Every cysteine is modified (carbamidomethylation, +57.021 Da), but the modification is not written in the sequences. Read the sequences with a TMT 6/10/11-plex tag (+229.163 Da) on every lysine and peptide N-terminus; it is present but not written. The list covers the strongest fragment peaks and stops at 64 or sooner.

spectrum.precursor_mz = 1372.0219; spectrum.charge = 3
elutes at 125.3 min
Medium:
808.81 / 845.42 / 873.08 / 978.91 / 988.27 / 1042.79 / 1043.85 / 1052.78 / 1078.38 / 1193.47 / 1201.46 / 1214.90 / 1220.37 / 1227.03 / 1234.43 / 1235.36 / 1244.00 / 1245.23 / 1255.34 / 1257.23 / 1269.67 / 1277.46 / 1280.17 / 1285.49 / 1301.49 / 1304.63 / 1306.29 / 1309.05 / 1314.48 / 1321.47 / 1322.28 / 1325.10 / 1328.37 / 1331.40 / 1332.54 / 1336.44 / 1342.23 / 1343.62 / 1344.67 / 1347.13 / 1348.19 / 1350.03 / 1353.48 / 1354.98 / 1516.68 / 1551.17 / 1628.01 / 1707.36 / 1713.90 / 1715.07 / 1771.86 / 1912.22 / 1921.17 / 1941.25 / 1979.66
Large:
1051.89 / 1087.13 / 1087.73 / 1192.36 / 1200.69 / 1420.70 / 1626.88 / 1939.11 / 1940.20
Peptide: EKEPSYPMPVQETQAPESPGENSEQALQTLSPR picked at isotope +1
Match confidence: 90%
Intensity explained: 30% | Bond coverage: 11 of 32 | Protein: Mitochondrial antiviral-signaling protein (MAVS, Q7Z434) | Organism: Homo sapiens | Neutral mass: 4113.044 Da (M+1 peak) | Residues the ladder does not order: E1-E3, P4-M8, P9-Q11, E12-T13, P16-E17, P19-G20, N22-E24, Q25-R33
Annotation: b(3) 845.42; b(11)²⁺ 873.08; b(13)²⁺ 988.27; b(14)²⁺ 1051.89; b(15)²⁺ 1087.73; b(17)²⁺ 1200.69; b(20)²⁺ 1321.47; y(12) 1343.62; y(25)²⁺ 1347.13; b(8) 1420.70; b(24)²⁺ 1551.17; y(15) 1626.88; y(15)+i 1628.01; y(16) 1713.90; y(16)+i 1715.07

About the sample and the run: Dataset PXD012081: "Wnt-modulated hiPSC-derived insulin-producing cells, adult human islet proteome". Derived from Homo sapiens. Sample conditions: run type: fraction series; material: hiPSC-derived pancreatic endocrine cells and adult pancreatic islets (mixed in TMT pool); extract: basic pH reversed-phase peptide fraction. The digestion used trypsin. Measured on Orbitrap Fusion (CID). The fragment scans are low resolution (about ±0.5 m/z).